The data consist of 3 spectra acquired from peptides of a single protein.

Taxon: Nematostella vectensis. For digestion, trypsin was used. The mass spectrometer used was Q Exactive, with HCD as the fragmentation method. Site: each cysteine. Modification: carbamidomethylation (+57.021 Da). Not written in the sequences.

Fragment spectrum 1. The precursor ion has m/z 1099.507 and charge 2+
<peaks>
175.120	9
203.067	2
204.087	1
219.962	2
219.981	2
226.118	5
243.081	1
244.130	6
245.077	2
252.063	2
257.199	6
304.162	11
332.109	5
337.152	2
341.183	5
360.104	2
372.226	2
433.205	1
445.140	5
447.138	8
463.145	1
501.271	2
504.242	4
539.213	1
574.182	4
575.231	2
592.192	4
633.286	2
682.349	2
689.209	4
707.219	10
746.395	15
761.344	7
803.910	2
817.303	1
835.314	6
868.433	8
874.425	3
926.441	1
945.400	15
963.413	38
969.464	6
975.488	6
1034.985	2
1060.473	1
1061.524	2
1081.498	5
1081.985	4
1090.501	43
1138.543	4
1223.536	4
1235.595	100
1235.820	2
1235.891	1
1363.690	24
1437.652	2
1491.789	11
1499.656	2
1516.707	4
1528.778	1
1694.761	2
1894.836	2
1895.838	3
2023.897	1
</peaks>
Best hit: EMSDEDKKPYTIQEAEER
Confidence: 0.99
Assigned peaks:
<peaks>
175.120	9 y1
203.067	2 internal SD
204.087	1 unknown
219.962	2 unknown
219.981	2 unknown
226.118	5 unknown
243.081	1 b2-H2O
244.130	6 internal DK
245.077	2 internal DE
252.063	2 unknown
257.199	6 internal KK
304.162	11 y2
332.109	5 internal SDE
337.152	2 unknown
341.183	5 unknown
360.104	2 internal DED
372.226	2 internal DKK
433.205	1 y3
445.140	5 b4-H2O
447.138	8 internal SDED
463.145	1 b4
501.271	2 internal EDKK
504.242	4 y4
539.213	1 unknown
574.182	4 b5-H2O
575.231	2 unknown
592.192	4 b5
633.286	2 y5
682.349	2 y11++
689.209	4 b6-H2O
707.219	10 b6
746.395	15 y12++
761.344	7 y6
803.910	2 y13++
817.303	1 b7-H2O
835.314	6 b7
868.433	8 y14++
874.425	3 y7
926.441	1 unknown
945.400	15 b8-H2O
963.413	38 b8
969.464	6 y16++
975.488	6 y8
1034.985	2 y17++
1060.473	1 b9
1061.524	2 unknown
1081.498	5 unknown
1081.985	4 unknown
1090.501	43 prec-H2O++
1138.543	4 y9
1223.536	4 b10
1235.595	100 y10
1235.820	2 unknown
1235.891	1 unknown
1363.690	24 y11
1437.652	2 b12
1491.789	11 y12
1499.656	2 unknown
1516.707	4 unknown
1528.778	1 unknown
1694.761	2 b14
1894.836	2 b16
1895.838	3 b16 13C
2023.897	1 b17
</peaks>

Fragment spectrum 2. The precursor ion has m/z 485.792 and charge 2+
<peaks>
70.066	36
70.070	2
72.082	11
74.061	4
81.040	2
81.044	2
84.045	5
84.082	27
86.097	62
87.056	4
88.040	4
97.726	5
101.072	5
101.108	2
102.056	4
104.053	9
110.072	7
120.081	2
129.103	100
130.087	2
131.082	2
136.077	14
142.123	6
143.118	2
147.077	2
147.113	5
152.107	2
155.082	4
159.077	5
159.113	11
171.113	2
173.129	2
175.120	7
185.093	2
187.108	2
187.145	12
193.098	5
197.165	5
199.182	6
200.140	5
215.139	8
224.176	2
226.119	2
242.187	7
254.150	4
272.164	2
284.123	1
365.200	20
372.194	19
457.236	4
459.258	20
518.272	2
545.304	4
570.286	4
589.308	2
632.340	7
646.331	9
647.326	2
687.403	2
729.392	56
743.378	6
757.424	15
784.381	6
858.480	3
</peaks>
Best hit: KIPSLAGER
Confidence: 0.95
Assigned peaks:
<peaks>
70.066	36 Imm-P
70.070	2 unknown
72.082	11 unknown
74.061	4 unknown
81.040	2 unknown
81.044	2 unknown
84.045	5 Imm-E-H2O
84.082	27 Imm-K-NH3
86.097	62 Imm-L/I
87.056	4 unknown
88.040	4 unknown
97.726	5 unknown
101.072	5 unknown
101.108	2 a1
102.056	4 Imm-E
104.053	9 unknown
110.072	7 unknown
120.081	2 unknown
129.103	100 unknown
130.087	2 unknown
131.082	2 unknown
136.077	14 unknown
142.123	6 unknown
143.118	2 unknown
147.077	2 unknown
147.113	5 unknown
152.107	2 unknown
155.082	4 unknown
159.077	5 unknown
159.113	11 unknown
171.113	2 unknown
173.129	2 unknown
175.120	7 y1
185.093	2 unknown
187.108	2 unknown
187.145	12 unknown
193.098	5 unknown
197.165	5 unknown
199.182	6 unknown
200.140	5 unknown
215.139	8 unknown
224.176	2 b2-H2O
226.119	2 unknown
242.187	7 b2
254.150	4 internal SLA-H2O
272.164	2 internal SLA
284.123	1 unknown
365.200	20 y7++
372.194	19 unknown
457.236	4 unknown
459.258	20 unknown
518.272	2 unknown
545.304	4 y5
570.286	4 unknown
589.308	2 unknown
632.340	7 y6
646.331	9 unknown
647.326	2 unknown
687.403	2 unknown
729.392	56 y7
743.378	6 unknown
757.424	15 unknown
784.381	6 unknown
858.480	3 unknown
</peaks>

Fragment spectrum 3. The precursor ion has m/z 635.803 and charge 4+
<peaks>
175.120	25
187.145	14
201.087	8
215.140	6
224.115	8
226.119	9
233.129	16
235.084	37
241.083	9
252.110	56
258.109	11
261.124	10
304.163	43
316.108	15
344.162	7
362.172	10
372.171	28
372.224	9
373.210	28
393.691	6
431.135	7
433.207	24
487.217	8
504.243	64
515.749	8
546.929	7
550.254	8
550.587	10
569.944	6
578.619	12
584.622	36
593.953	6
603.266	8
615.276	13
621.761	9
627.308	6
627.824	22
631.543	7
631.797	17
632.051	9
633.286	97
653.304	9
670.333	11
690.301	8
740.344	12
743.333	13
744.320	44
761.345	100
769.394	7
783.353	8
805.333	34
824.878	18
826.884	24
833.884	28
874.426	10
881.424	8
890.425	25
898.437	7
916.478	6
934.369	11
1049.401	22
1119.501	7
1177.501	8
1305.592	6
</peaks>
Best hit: WREMSDEDKKPYTIQEAEER
Confidence: 0.99
Assigned peaks:
<peaks>
175.120	25 y1
187.145	14 internal TI-CO
201.087	8 internal EA
215.140	6 internal TI
224.115	8 unknown
226.119	9 unknown
233.129	16 internal PY-CO
235.084	37 unknown
241.083	9 unknown
252.110	56 unknown
258.109	11 internal QE
261.124	10 internal PY
304.163	43 y2
316.108	15 unknown
344.162	7 internal PYT-H2O
362.172	10 internal PYT
372.171	28 y6-H2O++
372.224	9 internal DKK
373.210	28 unknown
393.691	6 unknown
431.135	7 unknown
433.207	24 y3
487.217	8 y4-NH3
504.243	64 y4
515.749	8 unknown
546.929	7 unknown
550.254	8 y18++++
550.587	10 unknown
569.944	6 unknown
578.619	12 unknown
584.622	36 unknown
593.953	6 b14+++
603.266	8 unknown
615.276	13 y5-H2O
621.761	9 unknown
627.308	6 unknown
627.824	22 unknown
631.543	7 prec-NH3++++
631.797	17 prec-NH3++++ 13C
632.051	9 prec-NH3++++ 13C2
633.286	97 y5
653.304	9 b10++
670.333	11 unknown
690.301	8 b5
740.344	12 unknown
743.333	13 y6-H2O
744.320	44 y6-NH3
761.345	100 y6
769.394	7 unknown
783.353	8 b12++
805.333	34 b6
824.878	18 b13-H2O++
826.884	24 unknown
833.884	28 b13++
874.426	10 y7
881.424	8 b14-H2O++
890.425	25 b14++
898.437	7 unknown
916.478	6 unknown
934.369	11 b7
1049.401	22 b8
1119.501	7 unknown
1177.501	8 b9
1305.592	6 b10
</peaks>

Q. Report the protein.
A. HMG box domain-containing protein (NEMVEDRAFT_v1g185184, A7S3C7).

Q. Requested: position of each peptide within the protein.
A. KIPSLAGER (173-181), WREMSDEDKKPYTIQEAEER (182-201), EMSDEDKKPYTIQEAEER (184-201).

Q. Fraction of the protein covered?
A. Together they cover 29 out of 264 residues (11%).